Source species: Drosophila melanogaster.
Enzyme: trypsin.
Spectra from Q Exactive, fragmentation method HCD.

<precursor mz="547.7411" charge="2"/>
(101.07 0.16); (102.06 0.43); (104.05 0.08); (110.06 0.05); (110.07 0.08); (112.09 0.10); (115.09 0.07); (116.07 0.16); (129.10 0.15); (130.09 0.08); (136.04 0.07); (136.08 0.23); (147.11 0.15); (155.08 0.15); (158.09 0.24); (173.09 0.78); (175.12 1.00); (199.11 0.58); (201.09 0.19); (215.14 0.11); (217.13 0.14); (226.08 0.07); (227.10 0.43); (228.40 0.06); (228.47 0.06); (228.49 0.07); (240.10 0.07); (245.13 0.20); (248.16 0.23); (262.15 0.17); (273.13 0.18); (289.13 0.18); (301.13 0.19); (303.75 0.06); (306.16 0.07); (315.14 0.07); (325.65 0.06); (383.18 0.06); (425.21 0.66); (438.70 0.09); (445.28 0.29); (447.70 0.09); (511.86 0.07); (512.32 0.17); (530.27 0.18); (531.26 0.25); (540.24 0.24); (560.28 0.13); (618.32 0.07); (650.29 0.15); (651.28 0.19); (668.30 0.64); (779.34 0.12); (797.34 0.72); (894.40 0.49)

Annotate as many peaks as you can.
ion	m/z
y(1) +R	175.12
y(2) +S	262.15
y(3) +Y	425.21
y(4) +D	540.24
y(5) +Q	668.30
y(6) +E	797.34
y(7) +P	894.40
y(7)++	447.70
b(2) +AE	201.09
y(1)-NH3	158.09
y(2)-NH3	245.13
y(5)-H2O	650.29
y(5)-NH3	651.28
y(6)-H2O	779.34
y(7)-H2O++	438.70
a(2)	173.09
internal-EP-CO	199.11
internal-EP	227.10
Imm-Q	101.07
Imm-E	102.06
Imm-R-NH3	112.09
Imm-Y	136.08

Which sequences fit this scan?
{"AEPEQDYSR": "confident"}

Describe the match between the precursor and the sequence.
That is an error of 0.0 ppm, since the calculated m/z is 547.7411.

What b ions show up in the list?
b2.

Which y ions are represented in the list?
y1, y2, y3, y4, y5, y6 and y7.